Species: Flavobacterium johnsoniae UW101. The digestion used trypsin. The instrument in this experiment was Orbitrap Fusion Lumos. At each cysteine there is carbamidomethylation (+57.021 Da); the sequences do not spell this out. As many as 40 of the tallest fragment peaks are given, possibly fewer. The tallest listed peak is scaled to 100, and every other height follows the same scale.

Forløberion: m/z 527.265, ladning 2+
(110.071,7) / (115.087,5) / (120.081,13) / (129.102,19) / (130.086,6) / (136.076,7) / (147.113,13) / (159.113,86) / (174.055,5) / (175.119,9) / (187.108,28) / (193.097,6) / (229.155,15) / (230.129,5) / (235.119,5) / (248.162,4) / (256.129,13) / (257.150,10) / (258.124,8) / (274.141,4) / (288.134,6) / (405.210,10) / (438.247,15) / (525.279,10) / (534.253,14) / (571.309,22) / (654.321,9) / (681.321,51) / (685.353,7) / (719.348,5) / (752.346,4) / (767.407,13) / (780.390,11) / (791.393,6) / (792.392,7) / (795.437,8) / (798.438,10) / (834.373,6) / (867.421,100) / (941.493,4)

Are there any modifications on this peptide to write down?
No, there is none to report.

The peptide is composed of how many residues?
Residues: 9.

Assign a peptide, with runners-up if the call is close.
1. SVSVFETER | 99%

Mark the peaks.
imm. F = 120.08 | a2+ = 159.11 | y1+ = 175.12 | b2+ = 187.11 | b3-H2O+ = 256.13 | b3+ = 274.14 | y3+ = 405.21 | y4+ = 534.25 | y5+ = 681.32 | y6+ = 780.39 | y7+ = 867.42

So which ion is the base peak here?
The peak at m/z 867.421 is assigned to y7+, which represents the last 7 residues (SVFETER), charge 1+.

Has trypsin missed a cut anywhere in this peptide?
Missed cleavages: none.

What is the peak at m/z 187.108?
Ion b2+ is the peak at m/z 187.108: the first 2 residues (SV), charge 1+.